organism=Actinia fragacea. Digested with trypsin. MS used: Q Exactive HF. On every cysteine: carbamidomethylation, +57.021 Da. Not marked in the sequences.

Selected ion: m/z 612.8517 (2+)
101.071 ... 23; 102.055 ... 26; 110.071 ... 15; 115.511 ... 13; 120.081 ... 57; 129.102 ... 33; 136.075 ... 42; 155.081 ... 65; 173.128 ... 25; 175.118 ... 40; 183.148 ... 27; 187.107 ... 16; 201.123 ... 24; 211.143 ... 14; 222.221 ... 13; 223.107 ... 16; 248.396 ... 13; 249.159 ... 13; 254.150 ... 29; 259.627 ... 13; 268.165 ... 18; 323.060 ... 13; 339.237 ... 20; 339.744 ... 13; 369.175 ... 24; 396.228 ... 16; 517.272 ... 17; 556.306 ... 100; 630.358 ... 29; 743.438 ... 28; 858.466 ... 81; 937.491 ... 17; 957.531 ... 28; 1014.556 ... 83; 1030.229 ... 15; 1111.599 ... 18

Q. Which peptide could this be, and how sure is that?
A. LPGVDLLQVDR
Estimated probability: 99%
Other possibilities: none in contention

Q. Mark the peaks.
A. 556.31 = y10++; 1014.56 = y9+; 858.47 = y7+; 155.08 = internal PG; 175.12 = y1+; 254.15 = internal PGV; 630.36 = y5+; 957.53 = y8+; 743.44 = y6+; 183.15 = a2+; 369.18 = internal PGVD; 101.07 = imm. Q; 1111.60 = y10+; 268.17 = b3+; 517.27 = y4+; 211.14 = b2+

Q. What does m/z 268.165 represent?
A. The peak at m/z 268.165 comes from b3+, that is, the first 3 residues (LPG), charge 1+.